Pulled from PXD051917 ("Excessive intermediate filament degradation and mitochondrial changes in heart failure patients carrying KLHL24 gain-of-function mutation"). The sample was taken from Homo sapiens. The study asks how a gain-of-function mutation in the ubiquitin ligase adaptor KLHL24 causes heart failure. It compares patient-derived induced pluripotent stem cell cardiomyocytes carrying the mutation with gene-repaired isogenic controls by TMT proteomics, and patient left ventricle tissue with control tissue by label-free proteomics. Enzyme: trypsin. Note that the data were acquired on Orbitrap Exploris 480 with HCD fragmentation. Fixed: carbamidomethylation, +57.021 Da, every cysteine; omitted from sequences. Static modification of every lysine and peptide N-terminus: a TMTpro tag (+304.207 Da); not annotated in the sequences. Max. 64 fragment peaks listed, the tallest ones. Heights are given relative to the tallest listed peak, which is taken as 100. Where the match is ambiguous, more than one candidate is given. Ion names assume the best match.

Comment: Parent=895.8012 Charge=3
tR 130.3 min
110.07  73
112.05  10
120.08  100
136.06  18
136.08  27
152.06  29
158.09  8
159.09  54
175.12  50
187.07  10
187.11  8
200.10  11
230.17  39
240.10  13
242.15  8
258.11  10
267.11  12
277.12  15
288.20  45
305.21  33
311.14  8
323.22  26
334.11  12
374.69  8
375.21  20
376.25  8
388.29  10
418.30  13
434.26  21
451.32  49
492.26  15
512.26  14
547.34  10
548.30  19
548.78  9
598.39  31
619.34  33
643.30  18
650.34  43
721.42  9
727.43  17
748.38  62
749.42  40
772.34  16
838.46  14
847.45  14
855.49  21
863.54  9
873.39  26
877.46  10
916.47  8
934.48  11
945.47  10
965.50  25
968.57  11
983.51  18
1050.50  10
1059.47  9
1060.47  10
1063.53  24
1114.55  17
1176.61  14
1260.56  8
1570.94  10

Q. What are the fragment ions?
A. 120.08 is imm F, 305.21 is tag ion, 451.32 is y1, 598.39 is y2, 650.34 is b4, 721.42 is a5, 727.43 is y3, 749.42 is b5, 838.46 is y4-NH3, 855.49 is y4, 965.50 is b7-H2O, 968.57 is y5, 983.51 is b7, 1114.55 is b8

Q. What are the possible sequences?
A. GSSNVFSMFEQAQIQEFK (0.99)
Probable co-eluting peptide: ENAEVSMDVSLAYRDDAFAEWTEMAHER/4 at m/z 894.91, with 175.12 is y1, 512.26 is y4, 548.30 is b2, 619.34 is b3, 643.30 is y5, 748.38 is b4, 772.34 is y6, 847.45 is b5, 873.39 is y7, 934.48 is b6, 1059.47 is y8